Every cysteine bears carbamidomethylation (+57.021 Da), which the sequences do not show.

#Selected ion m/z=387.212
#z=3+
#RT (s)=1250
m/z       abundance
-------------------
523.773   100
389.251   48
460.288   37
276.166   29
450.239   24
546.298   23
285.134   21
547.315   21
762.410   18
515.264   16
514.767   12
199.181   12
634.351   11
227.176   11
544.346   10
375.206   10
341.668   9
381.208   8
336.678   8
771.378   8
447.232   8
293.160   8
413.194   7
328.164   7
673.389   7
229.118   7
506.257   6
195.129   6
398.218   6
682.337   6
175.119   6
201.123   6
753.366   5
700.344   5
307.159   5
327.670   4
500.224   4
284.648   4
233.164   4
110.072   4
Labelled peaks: 110.07: imm. H, 175.12: y1, 195.13: y3²⁺, 233.16: a2, 276.17: y2, 285.13: int(FH), 307.16: b5²⁺, 341.67: b6-H2O²⁺, 381.21: precursor-H2O³⁺, 389.25: y3, 398.22: b3, 413.19: int(FHQ), 450.24: y8²⁺, 460.29: y4, 500.22: int(FHQS), 514.77: y9-H2O²⁺, 515.26: y9-NH3²⁺, 523.77: y9²⁺, 547.32: y5, 634.35: y6, 682.34: b6-H2O, 700.34: b6, 753.37: b7-H2O, 762.41: y7, 771.38: b7
Hits:
1. IFHQSSALTR, probability 99%
Modified residues: none
Formula: C51H82N16O15
Theoretical neutral mass: 1158.6146 Da
Matched intensity: 76%
Backbone bonds with an ion: 9 of 9
Precursor neutral mass: 1158.614 Da

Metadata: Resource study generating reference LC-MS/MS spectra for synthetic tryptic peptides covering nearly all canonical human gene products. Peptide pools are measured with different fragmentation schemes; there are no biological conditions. Experimental condition: run type: standard. MS/MS fragmentation: HCD. No biological sample was used; the peptides were synthesised.